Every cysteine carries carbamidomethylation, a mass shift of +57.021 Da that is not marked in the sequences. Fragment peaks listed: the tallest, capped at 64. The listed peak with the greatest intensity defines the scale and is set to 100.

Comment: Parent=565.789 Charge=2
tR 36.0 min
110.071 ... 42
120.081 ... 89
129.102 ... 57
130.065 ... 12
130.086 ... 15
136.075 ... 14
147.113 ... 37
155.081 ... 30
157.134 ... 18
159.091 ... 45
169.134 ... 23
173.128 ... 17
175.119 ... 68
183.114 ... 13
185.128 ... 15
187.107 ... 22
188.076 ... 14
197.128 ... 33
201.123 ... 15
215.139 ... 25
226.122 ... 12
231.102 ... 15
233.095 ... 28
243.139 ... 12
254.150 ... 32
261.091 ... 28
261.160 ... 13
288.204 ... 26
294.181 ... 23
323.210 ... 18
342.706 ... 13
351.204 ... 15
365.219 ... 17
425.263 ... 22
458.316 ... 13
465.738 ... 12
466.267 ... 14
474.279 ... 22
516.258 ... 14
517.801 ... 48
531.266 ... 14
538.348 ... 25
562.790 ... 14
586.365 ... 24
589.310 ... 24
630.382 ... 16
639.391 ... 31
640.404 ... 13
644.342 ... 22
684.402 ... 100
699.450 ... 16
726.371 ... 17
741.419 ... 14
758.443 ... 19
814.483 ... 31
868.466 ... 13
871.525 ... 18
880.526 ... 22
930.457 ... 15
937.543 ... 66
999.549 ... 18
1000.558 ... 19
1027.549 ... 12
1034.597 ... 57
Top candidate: VTGFHN[Deamidated]WIR
How sure: 0.99
Mods: deamidation on N6
Molecular formula: C53H75N15O13
Calculated mass: 1129.5669 Da
Cleavages seen: 7 of 8
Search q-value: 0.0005
Source protein: Uridylate-specific endoribonuclease (ENDOU, A6QLQ8)
Observed mass: 1129.563 Da
Ion assignments: 110.071 = imm. H, 120.081 = imm. F, 159.091 = imm. W, 173.128 = a2, 175.119 = y1, 183.114 = b2-H2O, 201.123 = b2, 288.204 = y2, 465.738 = y7^2+, 474.279 = y3, 516.258 = y8^2+, 589.310 = y4, 726.371 = y5, 930.457 = y7

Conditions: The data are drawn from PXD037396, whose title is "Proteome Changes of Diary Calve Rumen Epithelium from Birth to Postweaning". The sample originates from Bos taurus. Sample conditions: strain: Holstein; material: rumen epithelium. Digested with trypsin. For these measurements the instrument was Q Exactive HF and fragmentation was done by HCD.